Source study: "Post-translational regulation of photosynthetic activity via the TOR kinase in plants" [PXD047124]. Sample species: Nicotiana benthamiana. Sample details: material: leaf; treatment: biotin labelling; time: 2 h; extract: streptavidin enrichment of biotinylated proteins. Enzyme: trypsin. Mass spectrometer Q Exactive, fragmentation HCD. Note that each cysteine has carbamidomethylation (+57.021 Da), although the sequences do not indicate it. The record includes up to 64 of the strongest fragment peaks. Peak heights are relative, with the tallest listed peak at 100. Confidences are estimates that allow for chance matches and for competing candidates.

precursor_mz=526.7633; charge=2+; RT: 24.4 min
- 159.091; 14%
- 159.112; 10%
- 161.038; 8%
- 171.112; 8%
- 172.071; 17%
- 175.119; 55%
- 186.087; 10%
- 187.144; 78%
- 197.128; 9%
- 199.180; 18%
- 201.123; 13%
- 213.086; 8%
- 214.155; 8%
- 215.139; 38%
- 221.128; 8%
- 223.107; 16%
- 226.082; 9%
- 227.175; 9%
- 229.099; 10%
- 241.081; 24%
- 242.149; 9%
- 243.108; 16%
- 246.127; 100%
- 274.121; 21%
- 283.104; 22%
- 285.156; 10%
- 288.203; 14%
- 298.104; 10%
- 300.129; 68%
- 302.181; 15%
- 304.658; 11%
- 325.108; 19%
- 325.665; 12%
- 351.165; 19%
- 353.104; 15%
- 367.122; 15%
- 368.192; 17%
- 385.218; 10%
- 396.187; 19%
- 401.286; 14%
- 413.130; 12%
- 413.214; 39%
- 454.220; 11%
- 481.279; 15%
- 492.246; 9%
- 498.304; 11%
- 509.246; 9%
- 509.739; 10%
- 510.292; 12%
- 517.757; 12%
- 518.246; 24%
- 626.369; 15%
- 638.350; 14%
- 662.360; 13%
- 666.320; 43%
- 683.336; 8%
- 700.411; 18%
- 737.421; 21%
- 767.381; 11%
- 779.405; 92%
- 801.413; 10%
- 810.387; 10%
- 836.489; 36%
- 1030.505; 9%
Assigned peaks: y1 = 175.119, y5 = 666.320, y6 = 779.405, b2 = 274.121, a2 = 246.127, prec-H2O^2 = 517.757, prec-NH3^2 = 518.246
Sequences that fit:
1. CIINETFR [very likely]
Modifications: only the fixed ones
Chemical formula: C45H73N13O14S
Explained intensity: 27%
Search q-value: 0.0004
Order not shown by the fragments: C1-I2, N4-F7
Likely also present: TLVVQYSIK [z=2] - b2 = 215.139, y4 = 510.292, y5 = 638.350, y6 = 737.421, y7 = 836.489